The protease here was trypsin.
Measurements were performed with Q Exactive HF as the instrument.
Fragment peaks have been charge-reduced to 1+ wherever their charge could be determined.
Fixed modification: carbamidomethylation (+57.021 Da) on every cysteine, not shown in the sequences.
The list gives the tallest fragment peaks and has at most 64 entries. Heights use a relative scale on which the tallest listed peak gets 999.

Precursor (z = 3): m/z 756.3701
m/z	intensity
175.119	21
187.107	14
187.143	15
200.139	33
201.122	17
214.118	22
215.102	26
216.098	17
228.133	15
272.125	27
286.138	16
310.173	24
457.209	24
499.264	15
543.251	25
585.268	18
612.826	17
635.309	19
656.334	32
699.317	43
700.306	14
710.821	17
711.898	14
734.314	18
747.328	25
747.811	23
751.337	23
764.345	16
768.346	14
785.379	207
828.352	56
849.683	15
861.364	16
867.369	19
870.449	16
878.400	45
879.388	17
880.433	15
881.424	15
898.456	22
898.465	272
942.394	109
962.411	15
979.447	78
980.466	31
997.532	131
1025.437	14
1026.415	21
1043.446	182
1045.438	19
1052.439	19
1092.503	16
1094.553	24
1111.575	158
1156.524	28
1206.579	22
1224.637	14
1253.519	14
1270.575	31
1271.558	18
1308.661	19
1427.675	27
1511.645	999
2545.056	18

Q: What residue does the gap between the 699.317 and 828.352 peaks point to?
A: Gap: 129.035 | Match: glutamate (E) | Residue mass: 129.043

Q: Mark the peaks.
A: y2 +YK 310.17, y3 +M(ox) 457.21, y4 +Q 585.27, y5 +N 699.32, y6 +E 828.35, y7 +N 942.39, y8 +T 1043.45, y9 +I 1156.52, y10 +N 1270.58, b5 543.25, b5²⁺ 272.13, b6 +L 656.33, b7 +E 785.38, b8 +L 898.47, b9 +V 997.53, b9²⁺ 499.26, b10 +N 1111.58, b11 +I 1224.64, b11²⁺ 612.83, y5-CH4SO 635.31, y7-CH4SO 878.40, y8-CH4SO 979.45, y8-H2O 1025.44, y8-NH3 1026.42, b7-NH3 768.35, b8-NH3 881.42, b10-NH3 1094.55, b12-NH3 1308.66, int NI-CO 200.14, int VN 214.12, int TN 216.10, int NI 228.13

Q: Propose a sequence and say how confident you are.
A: KGQNDLELVNITNENQM(ox)YK
ID confidence: 99%
Also possible: -